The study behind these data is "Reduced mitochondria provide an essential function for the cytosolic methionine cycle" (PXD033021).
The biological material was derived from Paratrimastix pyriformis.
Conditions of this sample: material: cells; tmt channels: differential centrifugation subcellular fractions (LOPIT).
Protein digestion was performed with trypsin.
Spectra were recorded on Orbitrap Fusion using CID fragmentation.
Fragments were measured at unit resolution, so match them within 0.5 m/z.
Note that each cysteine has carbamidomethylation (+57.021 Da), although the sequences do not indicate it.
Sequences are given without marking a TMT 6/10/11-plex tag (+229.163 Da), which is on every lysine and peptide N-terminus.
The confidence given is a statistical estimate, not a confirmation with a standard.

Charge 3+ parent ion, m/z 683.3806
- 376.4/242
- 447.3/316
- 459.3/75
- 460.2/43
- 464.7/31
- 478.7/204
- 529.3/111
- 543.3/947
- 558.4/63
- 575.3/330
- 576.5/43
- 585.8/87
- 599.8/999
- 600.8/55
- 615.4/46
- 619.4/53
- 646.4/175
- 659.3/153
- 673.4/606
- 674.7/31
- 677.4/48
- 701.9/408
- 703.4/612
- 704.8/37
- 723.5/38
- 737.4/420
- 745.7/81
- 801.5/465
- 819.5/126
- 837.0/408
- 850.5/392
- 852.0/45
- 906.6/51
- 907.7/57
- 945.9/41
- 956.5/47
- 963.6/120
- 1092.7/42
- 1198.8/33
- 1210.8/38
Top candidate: FIEAEHELFGAQAK
ID confidence: 0.99
Mods: only the fixed ones | Calculated monoisotopic mass: 2047.1144 Da | Precursor mass error: +2.7 ppm | Share of listed intensity explained: 83% | Bond coverage: 10 of 13 | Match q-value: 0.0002 | Order not shown by the fragments: F1-E3, A4-E5
Marked peaks: {"599.8": "b8(2+)", "543.3": "b7(2+)", "703.4": "y5", "673.4": "b9(2+)", "801.5": "b12(2+) or b5-H2O", "737.4": "b11(2+)", "701.9": "b10(2+)", "850.5": "y6", "575.3": "y3", "447.3": "y2", "376.4": "y1", "478.7": "b6(2+)", "646.4": "y4", "819.5": "b5", "963.6": "y7", "558.4": "y3-NH3", "619.4": "b3", "677.4": "parent-H2O(3+)", "956.5": "b6", "615.4": "y9(2+)", "576.5": "y3+i", "1092.7": "y8", "1198.8": "b8"}